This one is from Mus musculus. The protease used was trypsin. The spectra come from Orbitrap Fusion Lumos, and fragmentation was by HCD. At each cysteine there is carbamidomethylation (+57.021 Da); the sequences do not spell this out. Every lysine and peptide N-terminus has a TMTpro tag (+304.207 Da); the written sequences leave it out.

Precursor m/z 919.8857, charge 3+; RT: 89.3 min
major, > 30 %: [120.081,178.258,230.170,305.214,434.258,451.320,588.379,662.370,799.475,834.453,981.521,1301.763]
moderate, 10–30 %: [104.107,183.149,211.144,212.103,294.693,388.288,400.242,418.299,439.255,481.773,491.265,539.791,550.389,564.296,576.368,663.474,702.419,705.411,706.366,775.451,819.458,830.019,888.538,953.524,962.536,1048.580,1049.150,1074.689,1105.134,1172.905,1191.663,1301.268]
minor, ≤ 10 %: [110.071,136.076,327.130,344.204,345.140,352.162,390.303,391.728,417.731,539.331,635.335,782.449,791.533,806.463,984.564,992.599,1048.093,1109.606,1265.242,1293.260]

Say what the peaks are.
- y1, 451.32
- y2, 550.39
- y3, 663.47
- y4, 791.53
- y7, 1074.69
- b1, 434.26
- b3, 662.37
- b4, 775.45
- b5, 888.54
- b16(2+), 1048.09
- internal DILP, 439.26
- tag ion, 305.21

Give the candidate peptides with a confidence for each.
1. EIDILPDRLVNTPSVQLVK, probability 0.99
Probably co-isolated: LGTEEFPLIDQTFYPNHK/3 at m/z 919.83, with b3 576.37, y2 588.38, y3 702.42, b4 705.41, y4 799.48, b5 834.45, y5 962.54, b6 981.52, y6 1109.61, b8 1191.66